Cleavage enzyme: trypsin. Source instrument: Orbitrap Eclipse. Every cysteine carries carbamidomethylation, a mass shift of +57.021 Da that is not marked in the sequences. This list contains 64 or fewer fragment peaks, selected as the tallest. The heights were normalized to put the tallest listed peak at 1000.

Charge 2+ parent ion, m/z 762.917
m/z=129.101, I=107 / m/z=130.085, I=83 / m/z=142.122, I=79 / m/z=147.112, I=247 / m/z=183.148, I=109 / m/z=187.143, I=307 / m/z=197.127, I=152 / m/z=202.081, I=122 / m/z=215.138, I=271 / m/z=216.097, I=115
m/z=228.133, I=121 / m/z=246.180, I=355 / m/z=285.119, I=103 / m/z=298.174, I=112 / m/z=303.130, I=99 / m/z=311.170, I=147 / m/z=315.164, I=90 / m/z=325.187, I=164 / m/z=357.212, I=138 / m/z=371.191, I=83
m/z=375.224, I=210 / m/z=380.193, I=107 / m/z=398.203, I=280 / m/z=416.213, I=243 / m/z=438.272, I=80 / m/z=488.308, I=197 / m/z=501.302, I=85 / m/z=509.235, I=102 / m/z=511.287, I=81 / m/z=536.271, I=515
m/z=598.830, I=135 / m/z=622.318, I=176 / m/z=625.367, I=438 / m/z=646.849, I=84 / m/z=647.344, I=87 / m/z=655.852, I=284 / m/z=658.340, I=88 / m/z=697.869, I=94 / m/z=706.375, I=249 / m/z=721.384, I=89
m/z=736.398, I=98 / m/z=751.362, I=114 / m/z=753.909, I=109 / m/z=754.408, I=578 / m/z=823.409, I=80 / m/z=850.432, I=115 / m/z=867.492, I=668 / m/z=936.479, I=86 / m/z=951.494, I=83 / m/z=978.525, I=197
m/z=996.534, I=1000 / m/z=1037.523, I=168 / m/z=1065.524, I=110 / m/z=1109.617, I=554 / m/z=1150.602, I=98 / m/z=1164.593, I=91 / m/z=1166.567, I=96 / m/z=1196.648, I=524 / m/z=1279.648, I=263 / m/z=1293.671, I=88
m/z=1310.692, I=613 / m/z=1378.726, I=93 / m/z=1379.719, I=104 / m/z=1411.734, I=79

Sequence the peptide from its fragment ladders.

Neutral mass 1523.819 Da (precursor m/z 762.917, 2+).

y fragments, read from the C-terminus, starting with one water and one proton (19.018):
y1 147.112: +128.094 = K
y2 246.180: +99.068 = V
y3 375.224: +129.044 = E
y4 488.308: +113.084 = L/I
y5 625.367: +137.059 = H
y6 754.408: +129.041 = E
y7 867.492: +113.084 = L/I
y8 996.534: +129.042 = E
y9 1109.617: +113.083 = L/I
y10 1196.648: +87.031 = S
y11 1310.692: +114.044 = N
y12 1411.734: +101.042 = T
Interval from the last y ion to the full peptide (MH+): 113.09 = L/I

b ions in order from the N-terminus, measured from a proton (1.007):
b2 215.138: +214.131 = possibly L/I + T
b4 416.213: +201.075 = possibly N + S
b6 658.340: +242.127 = possibly E + L/I, or K + N
b 1037.523: +379.183 = a gap (residues unknown)
b 1150.602: +113.079 = L/I
b 1279.648: +129.046 = E
b 1378.726: +99.078 = V
MH+ - H2O - last b ion: 128.09 = K

Assigned peptide LTNSLELEHIEVK, theoretical mass 1523.820 Da. Note that the steps do not separate L from I.

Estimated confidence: high, 99%
Fragment ions: 129.101 -> y1-H2O; 130.085 -> y1-NH3; 147.112 -> y1; 187.143 -> a2; 197.127 -> b2-H2O; 202.081 -> internal-NS; 215.138 -> b2; 216.097 -> internal-TN; 246.180 -> y2; 285.119 -> internal-TNS-H2O; 303.130 -> internal-TNS; 311.170 -> b3-H2O; 315.164 -> internal-NSL; 357.212 -> y3-H2O; 375.224 -> y3; 380.193 -> internal-LEH; 398.203 -> b4-H2O; 416.213 -> b4; 488.308 -> y4; 509.235 -> internal-ELEH; 511.287 -> b5-H2O; 598.830 -> y10++; 625.367 -> y5; 646.849 -> y11-H2O++; 647.344 -> y11-NH3++; 655.852 -> y11++; 658.340 -> b6; 697.869 -> y12-NH3++; 706.375 -> y12++; 736.398 -> y6-H2O; 753.909 -> parent-H2O++; 754.408 -> y6; 867.492 -> y7; 978.525 -> y8-H2O; 996.534 -> y8; 1037.523 -> b9; 1109.617 -> y9; 1150.602 -> b10; 1196.648 -> y10; 1279.648 -> b11; 1293.671 -> y11-NH3; 1310.692 -> y11; 1378.726 -> b12; 1379.719 -> b12 iso1; 1411.734 -> y12